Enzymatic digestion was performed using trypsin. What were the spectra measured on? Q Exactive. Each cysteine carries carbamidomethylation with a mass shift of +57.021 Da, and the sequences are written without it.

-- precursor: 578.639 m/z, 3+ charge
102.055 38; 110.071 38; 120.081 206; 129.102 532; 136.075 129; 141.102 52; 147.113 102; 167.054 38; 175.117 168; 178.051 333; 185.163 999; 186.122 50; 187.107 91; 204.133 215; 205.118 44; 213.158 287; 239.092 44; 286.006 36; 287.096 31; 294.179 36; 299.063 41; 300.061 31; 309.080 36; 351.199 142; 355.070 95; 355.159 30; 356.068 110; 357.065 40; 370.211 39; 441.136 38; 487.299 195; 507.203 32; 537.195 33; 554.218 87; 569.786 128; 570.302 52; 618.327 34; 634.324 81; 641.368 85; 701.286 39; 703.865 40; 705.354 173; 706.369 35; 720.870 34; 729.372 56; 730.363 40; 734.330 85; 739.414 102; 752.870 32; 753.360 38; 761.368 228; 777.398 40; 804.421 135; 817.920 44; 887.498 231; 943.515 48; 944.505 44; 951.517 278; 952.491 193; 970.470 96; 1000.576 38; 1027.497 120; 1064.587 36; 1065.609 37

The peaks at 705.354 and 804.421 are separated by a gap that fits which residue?
A difference of 99.067 is observed; it matches valine (V), residue mass 99.068.

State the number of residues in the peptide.
Length: 16 residues.

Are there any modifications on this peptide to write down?
Modified: yes (oxidation on M12).

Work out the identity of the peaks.
y1 = 175.117, y4 = 487.299, y5 = 634.324, y6 = 705.354, y7 = 804.421, y8 = 951.517, y9 = 1064.587, y11^2+ = 618.327, y13^2+ = 703.865, y14^2+ = 761.368, y15^2+ = 817.920, b2 = 213.158, y6-CH4SO = 641.368, y14-CH4SO^2+ = 729.372, y14-NH3^2+ = 752.870, a2 = 185.163, int. DGN = 287.096, immonium F = 120.081

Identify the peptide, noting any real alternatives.
VIDGNNGLFVAM(ox)PSKR
Match confidence: very strong
Runners-up: n/a

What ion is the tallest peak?
The peak at m/z 185.163 is a2: the first 2 residues (VI), charge 1+, minus CO.